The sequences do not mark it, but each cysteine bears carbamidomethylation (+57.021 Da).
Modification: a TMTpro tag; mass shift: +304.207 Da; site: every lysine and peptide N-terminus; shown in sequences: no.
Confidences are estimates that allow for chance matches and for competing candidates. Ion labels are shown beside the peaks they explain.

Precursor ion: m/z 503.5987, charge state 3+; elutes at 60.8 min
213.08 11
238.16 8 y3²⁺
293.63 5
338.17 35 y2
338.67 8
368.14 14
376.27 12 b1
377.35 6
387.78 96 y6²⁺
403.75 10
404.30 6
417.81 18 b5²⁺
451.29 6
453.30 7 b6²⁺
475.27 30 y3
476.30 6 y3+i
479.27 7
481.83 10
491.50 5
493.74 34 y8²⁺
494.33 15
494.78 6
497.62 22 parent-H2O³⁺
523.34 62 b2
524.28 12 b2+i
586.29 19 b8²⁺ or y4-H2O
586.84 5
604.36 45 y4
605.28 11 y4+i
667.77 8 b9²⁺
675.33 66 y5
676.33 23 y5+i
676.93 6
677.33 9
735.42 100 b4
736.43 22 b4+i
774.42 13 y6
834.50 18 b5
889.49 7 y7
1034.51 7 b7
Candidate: AFPDVAEHYR (very high, 99%)
PTMs: only the fixed ones
Calculated mass: 1507.7744 Da
Error: -0.1 ppm
Cleavages seen: 9 of 9
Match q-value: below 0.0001
Neutral mass: 1507.774 Da

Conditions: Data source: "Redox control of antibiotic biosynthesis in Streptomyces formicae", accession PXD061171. Species of origin: Streptomyces formicae. Sample details: material: whole-cell biomass; medium: SFM agar; time: 5 days growth. Proteolysis was carried out with trypsin. Instrument used: Orbitrap Eclipse. Fragmentation used: CID. Expect fragment mass errors of up to 0.5 m/z.